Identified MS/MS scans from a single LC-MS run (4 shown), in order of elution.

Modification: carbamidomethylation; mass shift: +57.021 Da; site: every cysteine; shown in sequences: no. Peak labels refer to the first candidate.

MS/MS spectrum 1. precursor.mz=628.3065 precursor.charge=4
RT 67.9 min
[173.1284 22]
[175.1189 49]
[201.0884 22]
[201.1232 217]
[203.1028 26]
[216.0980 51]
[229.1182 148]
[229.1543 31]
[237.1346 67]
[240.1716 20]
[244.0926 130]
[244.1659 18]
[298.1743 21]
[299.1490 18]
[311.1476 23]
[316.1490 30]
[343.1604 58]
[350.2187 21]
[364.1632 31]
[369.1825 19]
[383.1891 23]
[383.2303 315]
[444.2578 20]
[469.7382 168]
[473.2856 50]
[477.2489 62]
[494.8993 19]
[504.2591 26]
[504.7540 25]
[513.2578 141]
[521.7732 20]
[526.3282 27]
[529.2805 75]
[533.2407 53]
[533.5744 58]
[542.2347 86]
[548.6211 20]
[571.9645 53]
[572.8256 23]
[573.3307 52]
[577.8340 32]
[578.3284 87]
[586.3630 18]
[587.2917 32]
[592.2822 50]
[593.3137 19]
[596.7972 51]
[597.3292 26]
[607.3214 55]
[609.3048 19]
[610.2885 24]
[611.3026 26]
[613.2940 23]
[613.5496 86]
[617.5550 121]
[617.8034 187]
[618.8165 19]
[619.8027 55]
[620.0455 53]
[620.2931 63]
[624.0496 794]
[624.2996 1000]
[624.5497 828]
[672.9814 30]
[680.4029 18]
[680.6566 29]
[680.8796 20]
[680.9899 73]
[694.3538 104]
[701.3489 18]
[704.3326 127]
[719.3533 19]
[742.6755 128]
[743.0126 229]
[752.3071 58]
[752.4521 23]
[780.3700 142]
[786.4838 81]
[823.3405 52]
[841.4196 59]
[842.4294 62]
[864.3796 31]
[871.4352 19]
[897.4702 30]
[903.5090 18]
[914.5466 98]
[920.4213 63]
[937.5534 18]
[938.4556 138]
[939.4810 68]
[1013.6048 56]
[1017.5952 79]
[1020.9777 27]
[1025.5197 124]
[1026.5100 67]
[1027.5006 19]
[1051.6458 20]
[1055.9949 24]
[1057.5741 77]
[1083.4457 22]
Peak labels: 364.16 y3, 383.19 b3-NH3, 477.25 y4, 494.90 y12^3, 533.24 y13^3, 533.57 y13^3 isotope, 542.23 y9^2, 592.28 y5, 624.05 p-NH3^4, 624.30 p-NH3^4 isotope, 624.55 p-NH3^4 2nd isotope, 680.66 y17^3, 704.33 y18^3, 742.68 y19^3, 743.01 y19^3 isotope, 752.31 y6, 780.37 y20^3, 823.34 y7, 871.44 b15-NH3^2, 920.42 y15^2, 1055.99 y18^2, 1083.45 y9
ID: [Carbamyl]-KLDASILEDRDKPYACDICGK
Confidence in the match: 98%
Other candidates: n/a
Modifications: carbamylation on the N-terminus
Precursor mass error: +1.1 ppm
From protein: Zinc finger protein ubi-d4 (DPF2, Q92785)
Protein's organism: Homo sapiens

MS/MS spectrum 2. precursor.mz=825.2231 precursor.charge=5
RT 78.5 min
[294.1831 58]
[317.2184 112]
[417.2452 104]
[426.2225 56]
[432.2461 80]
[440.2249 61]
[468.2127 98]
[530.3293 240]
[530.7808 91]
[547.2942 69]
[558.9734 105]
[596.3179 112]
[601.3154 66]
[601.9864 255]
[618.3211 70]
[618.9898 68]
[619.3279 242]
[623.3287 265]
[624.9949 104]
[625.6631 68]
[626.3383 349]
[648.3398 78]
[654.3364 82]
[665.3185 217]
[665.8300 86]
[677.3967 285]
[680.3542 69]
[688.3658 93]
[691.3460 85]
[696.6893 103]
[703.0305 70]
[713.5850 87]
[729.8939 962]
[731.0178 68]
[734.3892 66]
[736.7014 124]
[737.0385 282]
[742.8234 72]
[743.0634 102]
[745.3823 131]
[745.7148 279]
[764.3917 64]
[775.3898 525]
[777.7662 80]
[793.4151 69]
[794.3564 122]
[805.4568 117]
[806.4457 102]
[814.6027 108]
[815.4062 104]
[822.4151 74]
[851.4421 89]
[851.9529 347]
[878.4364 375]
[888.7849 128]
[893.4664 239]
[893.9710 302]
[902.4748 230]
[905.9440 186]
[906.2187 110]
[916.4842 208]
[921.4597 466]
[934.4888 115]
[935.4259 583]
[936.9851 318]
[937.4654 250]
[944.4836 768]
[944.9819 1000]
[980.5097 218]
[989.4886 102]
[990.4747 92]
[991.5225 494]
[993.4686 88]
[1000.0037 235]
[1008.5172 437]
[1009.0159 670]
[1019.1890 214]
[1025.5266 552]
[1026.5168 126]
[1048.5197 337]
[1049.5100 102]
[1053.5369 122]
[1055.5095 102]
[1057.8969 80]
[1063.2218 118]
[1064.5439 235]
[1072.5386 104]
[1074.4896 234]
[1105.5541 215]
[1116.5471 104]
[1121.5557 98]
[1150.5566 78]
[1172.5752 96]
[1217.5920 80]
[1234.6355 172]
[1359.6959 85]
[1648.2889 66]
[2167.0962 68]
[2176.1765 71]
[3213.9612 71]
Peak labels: 317.22 y3, 432.25 y4, 468.21 y9^2, 601.32 b10^2, 601.99 b16^3, 680.35 b12^2, 688.37 y7, 729.89 b13^2, 745.38 b20^3, 745.71 b20^3 isotope, 764.39 b21^3, 775.39 y8, 851.44 y16^2, 851.95 b15^2, 893.47 b16-H2O^2, 893.97 b16-NH3^2, 902.47 b16^2, 921.46 b25^3, 934.49 b8-NH3, 935.43 y9, 936.99 b17-H2O^2, 937.47 b17-NH3^2, 944.48 y18^2, 944.98 y18^2 isotope, 980.51 b18-H2O^2, 991.52 b27^3, 1000.00 y19-NH3^2, 1008.52 y19^2, 1009.02 y19^2 isotope, 1048.52 y10, 1053.54 b19^2, 1072.54 y20^2, 1150.56 y22-H2O^2, 1359.70 b12
ID: SSLREHLQIHTGVPFTSSQQGESRVPLTLCSNAADLGK isolated at M+1
Confidence in the match: 90%
Other candidates: n/a
Modifications: only the fixed ones
From protein: Zinc finger and BTB domain-containing protein 2 (ZBTB2, Q8N680)
Protein's organism: Homo sapiens

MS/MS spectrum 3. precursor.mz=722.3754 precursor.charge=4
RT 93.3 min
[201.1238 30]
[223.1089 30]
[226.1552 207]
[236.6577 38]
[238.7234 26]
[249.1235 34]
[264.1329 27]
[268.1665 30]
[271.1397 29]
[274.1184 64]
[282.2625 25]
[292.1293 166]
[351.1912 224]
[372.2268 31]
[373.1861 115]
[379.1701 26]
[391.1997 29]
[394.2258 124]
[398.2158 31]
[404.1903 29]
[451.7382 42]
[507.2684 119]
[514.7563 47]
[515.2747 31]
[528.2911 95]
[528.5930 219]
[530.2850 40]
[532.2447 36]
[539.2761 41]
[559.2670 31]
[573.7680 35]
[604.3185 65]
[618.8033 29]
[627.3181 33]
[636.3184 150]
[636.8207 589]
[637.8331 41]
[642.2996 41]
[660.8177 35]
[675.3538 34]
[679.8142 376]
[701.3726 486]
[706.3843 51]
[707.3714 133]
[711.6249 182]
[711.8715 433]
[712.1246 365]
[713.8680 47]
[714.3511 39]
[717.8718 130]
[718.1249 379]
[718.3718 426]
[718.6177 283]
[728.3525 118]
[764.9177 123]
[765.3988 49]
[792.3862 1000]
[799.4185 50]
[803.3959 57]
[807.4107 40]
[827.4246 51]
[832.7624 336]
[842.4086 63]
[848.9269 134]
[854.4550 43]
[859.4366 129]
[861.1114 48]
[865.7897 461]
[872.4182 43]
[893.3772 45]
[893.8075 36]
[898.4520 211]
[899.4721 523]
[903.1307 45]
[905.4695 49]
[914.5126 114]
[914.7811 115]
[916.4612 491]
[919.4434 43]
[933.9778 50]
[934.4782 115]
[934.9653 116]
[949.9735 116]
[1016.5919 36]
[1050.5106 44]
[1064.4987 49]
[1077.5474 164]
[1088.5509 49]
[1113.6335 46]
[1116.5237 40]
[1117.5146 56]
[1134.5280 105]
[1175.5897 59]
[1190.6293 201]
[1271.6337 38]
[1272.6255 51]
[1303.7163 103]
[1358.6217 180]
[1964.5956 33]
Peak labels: 201.12 int. TV, 226.16 int. PK, 264.13 a2, 274.12 b2-H2O, 292.13 b2, 373.19 b3-H2O, 391.20 b3, 394.23 y7^2, 451.74 y8^2, 528.59 y14^3, 539.28 b9^2, 573.77 y10^2, 679.81 y12^2, 717.87 p-H2O^4, 718.12 p-NH3^4, 718.37 p-NH3^4 isotope, 718.62 p-NH3^4 2nd isotope, 792.39 y14^2, 832.76 y22^3, 848.93 y15^2, 865.79 y23^3, 899.47 y24^3, 905.47 y16^2, 933.98 y17^2, 1077.55 b9, 1190.63 b10, 1303.72 b11, 1358.62 y12
ID: [Carbamyl]-FTVTRPFQGLIPKPDEDDANRLGEK
Confidence in the match: 90%
Other candidates: n/a
Modifications: carbamylation on the N-terminus
Precursor mass error: +1.8 ppm
From protein: General transcription factor II-I repeat domain-containing protein 1 (GTF2IRD1, Q9UHL9)
Protein's organism: Homo sapiens

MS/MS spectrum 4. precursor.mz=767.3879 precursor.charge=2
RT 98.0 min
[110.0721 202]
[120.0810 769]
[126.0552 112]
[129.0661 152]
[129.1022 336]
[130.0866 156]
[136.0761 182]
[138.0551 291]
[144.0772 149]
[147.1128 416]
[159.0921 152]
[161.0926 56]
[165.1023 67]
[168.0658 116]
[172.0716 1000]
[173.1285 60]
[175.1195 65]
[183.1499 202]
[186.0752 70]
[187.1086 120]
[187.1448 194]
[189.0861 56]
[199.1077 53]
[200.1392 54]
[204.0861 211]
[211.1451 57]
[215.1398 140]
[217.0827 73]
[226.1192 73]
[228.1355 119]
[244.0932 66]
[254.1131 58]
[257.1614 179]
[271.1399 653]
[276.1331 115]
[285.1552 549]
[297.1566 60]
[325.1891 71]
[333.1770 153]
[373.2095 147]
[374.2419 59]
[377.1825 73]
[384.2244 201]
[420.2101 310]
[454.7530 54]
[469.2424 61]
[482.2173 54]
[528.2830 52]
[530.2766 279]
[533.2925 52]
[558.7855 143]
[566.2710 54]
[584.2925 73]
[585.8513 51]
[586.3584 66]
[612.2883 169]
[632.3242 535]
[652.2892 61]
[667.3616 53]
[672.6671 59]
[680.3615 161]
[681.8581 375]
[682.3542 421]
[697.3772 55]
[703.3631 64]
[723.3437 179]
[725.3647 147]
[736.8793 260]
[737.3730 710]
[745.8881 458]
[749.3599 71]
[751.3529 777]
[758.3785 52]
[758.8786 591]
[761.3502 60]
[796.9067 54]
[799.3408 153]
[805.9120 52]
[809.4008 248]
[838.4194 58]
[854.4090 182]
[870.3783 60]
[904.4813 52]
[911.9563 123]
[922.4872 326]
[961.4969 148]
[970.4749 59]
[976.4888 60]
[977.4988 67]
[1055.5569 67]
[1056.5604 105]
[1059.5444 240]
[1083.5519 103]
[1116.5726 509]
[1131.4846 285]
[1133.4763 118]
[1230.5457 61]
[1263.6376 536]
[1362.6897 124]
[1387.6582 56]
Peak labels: 110.07 immonium H, 120.08 immonium F, 129.10 y1-H2O, 130.09 y1-NH3, 144.08 a1, 147.11 y1, 172.07 b1, 254.11 b2-NH3, 271.14 b2, 333.18 y3, 420.21 y4, 530.28 y9^2, 533.29 y5, 558.79 y10^2, 584.29 a5, 612.29 b5, 632.32 y11^2, 680.36 y6, 681.86 y12^2, 682.35 y12^2 isotope, 697.38 a6, 725.36 b6, 758.38 p-H2O^2, 758.88 p-NH3^2, 809.40 y7, 854.41 b7, 904.48 y8-H2O, 922.49 y8, 1059.54 y9, 1116.57 y10, 1263.64 y11, 1387.66 b12
ID: [Carbamyl]-QVFGHLEFLSGEK
Confidence in the match: 99%
Other candidates: n/a
Modifications: carbamylation on the N-terminus
Precursor mass error: -0.7 ppm
From protein: Lysine-rich nucleolar protein 1 (KNOP1, Q1ED39)
Protein's organism: Homo sapiens

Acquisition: Taxonomy: Homo sapiens. Conditions of this sample: strain: U2OS; treatment: untreated; time: 0 h; extract: His10-SUMO-2 conjugate purification (denaturing). Digestion: trypsin. The peptide ions were fragmented by HCD.